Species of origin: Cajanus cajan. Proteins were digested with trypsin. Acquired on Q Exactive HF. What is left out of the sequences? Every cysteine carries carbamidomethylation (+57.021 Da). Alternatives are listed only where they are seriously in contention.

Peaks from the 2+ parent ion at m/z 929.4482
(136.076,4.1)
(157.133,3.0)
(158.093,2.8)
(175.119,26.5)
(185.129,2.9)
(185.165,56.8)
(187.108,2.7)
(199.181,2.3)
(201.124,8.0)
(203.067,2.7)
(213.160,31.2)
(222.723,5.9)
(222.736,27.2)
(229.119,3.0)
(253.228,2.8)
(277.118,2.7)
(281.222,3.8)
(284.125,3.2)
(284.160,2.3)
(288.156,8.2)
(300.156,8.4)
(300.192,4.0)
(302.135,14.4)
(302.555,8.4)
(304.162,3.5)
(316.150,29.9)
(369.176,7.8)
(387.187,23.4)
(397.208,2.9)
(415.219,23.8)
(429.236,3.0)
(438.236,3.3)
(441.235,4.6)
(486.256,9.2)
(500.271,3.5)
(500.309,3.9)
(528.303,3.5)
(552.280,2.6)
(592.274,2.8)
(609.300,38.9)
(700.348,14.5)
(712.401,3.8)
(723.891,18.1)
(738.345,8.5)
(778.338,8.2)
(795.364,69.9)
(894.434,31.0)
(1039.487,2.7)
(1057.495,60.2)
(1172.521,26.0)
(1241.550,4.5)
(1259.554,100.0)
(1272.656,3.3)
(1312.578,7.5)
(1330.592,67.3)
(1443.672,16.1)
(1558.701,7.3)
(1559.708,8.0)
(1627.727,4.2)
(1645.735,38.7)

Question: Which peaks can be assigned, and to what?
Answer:
175.12 → y1
304.16 → y2
552.28 → y4
609.30 → y5
738.35 → y6
795.36 → y7
894.43 → y8
1057.50 → y9
1172.52 → y10
1259.55 → y11
1330.59 → y12
1443.67 → y13
1558.70 → y14
1645.74 → y15
213.16 → b2
300.19 → b3
415.22 → b4
528.30 → b5
158.09 → y1-17
592.27 → y5-17
778.34 → y7-17
1039.49 → y9-18
1241.55 → y11-18
1312.58 → y12-18
1627.73 → y15-18
397.21 → b4-18
185.17 → a2
500.31 → a5
157.13 → internal LA-28
185.13 → internal LA
187.11 → internal VS
201.12 → internal DL-28
203.07 → internal SD
229.12 → internal DL
277.12 → internal FE
284.13 → internal VSD-18
300.16 → internal DLA
302.14 → internal VSD
316.15 → internal SDL
387.19 → internal SDLA
136.08 → imm Y
1559.71 → y14+i

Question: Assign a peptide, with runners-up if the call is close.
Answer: IVSDLASDYVGEGTFER
Certainty: 99%

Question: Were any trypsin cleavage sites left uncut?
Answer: None present.